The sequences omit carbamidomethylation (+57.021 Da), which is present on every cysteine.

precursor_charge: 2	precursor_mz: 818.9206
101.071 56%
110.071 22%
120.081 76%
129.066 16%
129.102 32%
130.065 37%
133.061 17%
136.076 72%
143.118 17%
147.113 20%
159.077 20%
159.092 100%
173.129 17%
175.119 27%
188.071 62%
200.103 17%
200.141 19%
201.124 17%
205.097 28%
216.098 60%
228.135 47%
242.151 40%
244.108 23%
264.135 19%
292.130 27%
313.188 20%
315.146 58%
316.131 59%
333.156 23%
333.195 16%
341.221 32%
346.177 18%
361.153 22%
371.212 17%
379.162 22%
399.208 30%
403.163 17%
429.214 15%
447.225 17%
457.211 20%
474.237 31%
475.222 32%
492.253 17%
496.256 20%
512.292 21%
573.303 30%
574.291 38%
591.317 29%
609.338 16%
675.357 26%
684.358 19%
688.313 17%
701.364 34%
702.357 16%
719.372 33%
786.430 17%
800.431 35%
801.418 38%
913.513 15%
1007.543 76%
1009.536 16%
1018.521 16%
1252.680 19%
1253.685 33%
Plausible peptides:
* QYSLVQVIQASSQW [firm]
Mods: none | Molecular formula: C74H113N19O23 | Precursor error: +0.6 ppm | Intensity explained: 59% | Cleavages seen: 6 of 13 | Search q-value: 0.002 | Source protein: Fetuin-B (FETUB, A0A6J2CI66)
Assignments:
205.10  y1
333.16  y2
292.13  b2
379.16  b3
591.32  b5
719.37  b6
315.15  y2-H2O
316.13  y2-NH3
403.16  y3-NH3
688.31  y6-H2O
361.15  b3-H2O
474.24  b4-H2O
475.22  b4-NH3
573.30  b5-H2O
574.29  b5-NH3
701.36  b6-H2O
800.43  b7-H2O
801.42  b7-NH3
913.51  b8-H2O
101.07  a1
264.14  a2
159.08  AS internal
173.13  SL-CO internal
200.10  QA internal
200.14  VQ-CO internal
201.12  SL internal
216.10  SQ internal
228.14  VQ internal
242.15  IQ internal
313.19  IQA internal
341.22  LVQ internal
136.08  Y immonium
159.09  W immonium

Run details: Species sampled: Zalophus californianus. Recorded for this sample: material: plasma, undepleted. Digestion of the proteins employed trypsin. What were the spectra measured on? Orbitrap Fusion Lumos.